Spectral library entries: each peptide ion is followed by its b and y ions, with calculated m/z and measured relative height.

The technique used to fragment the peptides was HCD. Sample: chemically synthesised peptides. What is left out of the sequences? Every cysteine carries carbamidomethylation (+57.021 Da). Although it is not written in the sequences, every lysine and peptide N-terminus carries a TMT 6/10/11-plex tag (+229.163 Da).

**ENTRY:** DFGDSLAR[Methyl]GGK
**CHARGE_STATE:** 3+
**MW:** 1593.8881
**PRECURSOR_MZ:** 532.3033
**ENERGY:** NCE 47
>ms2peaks
{345.197, 650} [b1]
{376.276, 170} [y1]
{433.297, 220} [y2]
{466.298, 210} [y7^2+]
{490.319, 1000} [y3]
{492.266, 180} [b2]
{549.287, 210} [b3]
{625.856, 50} [y10^2+]
{664.314, 900} [b4]
{751.346, 500} [b5]
{864.430, 130} [b6]
{935.467, 70} [b7]
//

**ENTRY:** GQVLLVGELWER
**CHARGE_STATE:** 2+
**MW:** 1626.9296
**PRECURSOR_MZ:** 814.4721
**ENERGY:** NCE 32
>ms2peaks
{175.119, 1000} [y1]
{287.192, 280} [b1]
{304.162, 90} [y2]
{415.250, 660} [b2]
{490.241, 100} [y3]
{514.319, 690} [b3]
{603.325, 720} [y4]
{627.403, 820} [b4]
{732.367, 60} [y5]
{740.487, 980} [b5]
{789.389, 620} [y6]
{839.555, 810} [b6]
{888.457, 470} [y7]
{896.577, 230} [b7]
{1001.541, 510} [y8]
{1025.619, 850} [b8]
{1114.625, 700} [y9]
{1138.703, 580} [b9]
{1213.694, 370} [y10]
{1324.783, 160} [b10]
{1341.753, 160} [y11]
{1453.825, 370} [b11]
//

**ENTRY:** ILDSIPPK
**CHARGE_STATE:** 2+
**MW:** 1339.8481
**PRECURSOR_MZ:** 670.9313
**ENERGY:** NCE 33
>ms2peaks
{343.254, 229} [b1]
{376.276, 312} [y1]
{456.338, 104} [b2]
{473.328, 125} [y2]
{570.381, 1000} [y3]
{571.365, 479} [b3]
{658.397, 312} [b4]
{683.465, 42} [y4]
{770.497, 104} [y5]
{771.481, 333} [b5]
{885.524, 42} [y6]
{998.608, 62} [y7]
//

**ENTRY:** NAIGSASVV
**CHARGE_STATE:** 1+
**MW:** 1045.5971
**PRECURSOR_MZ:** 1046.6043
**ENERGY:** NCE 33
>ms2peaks
{344.213, 380} [b1]
{415.250, 1000} [b2]
{528.334, 920} [b3]
{585.356, 390} [b4]
{632.361, 10} [y7]
{672.388, 540} [b5]
{743.425, 500} [b6]
{830.457, 650} [b7]
{929.525, 330} [b8]
//

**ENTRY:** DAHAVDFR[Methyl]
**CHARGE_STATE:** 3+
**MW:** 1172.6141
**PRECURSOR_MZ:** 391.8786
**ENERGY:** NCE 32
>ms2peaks
{189.135, 110} [y1]
{277.150, 770} [b3^2+]
{312.669, 140} [b4^2+]
{336.203, 1000} [y2]
{345.197, 370} [b1]
{379.701, 40} [y6^2+]
{415.219, 30} [y7^2+]
{416.234, 870} [b2]
{419.716, 70} [b6^2+]
{451.230, 230} [y3]
{550.298, 190} [y4]
{553.293, 170} [b3]
{621.336, 300} [y5]
{624.330, 40} [b4]
//

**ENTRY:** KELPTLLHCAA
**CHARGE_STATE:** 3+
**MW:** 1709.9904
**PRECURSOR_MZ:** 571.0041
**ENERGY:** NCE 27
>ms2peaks
{321.123, 260} [y3]
{358.739, 80} [b2^2+]
{415.281, 140} [b3^2+]
{458.182, 140} [y4]
{514.331, 110} [b5^2+]
{570.873, 600} [b6^2+]
{627.415, 1000} [b7^2+]
{695.945, 290} [b8^2+]
{829.555, 10} [b3]
{882.450, 30} [y8]
{1140.739, 10} [b6]
{1253.823, 50} [b7]
//

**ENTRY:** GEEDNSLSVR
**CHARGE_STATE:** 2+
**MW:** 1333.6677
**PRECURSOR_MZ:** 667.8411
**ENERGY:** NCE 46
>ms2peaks
{175.119, 1000} [y1]
{274.187, 100} [y2]
{287.192, 140} [b1]
{361.219, 110} [y3]
{416.234, 250} [b2]
{474.303, 70} [y4]
{545.277, 220} [b3]
{561.336, 100} [y5]
{660.304, 760} [b4]
{675.378, 370} [y6]
{774.347, 450} [b5]
{790.405, 60} [y7]
{861.379, 340} [b6]
{919.448, 40} [y8]
{974.463, 30} [b7]
{1048.491, 10} [y9]
{1061.495, 30} [b8]
//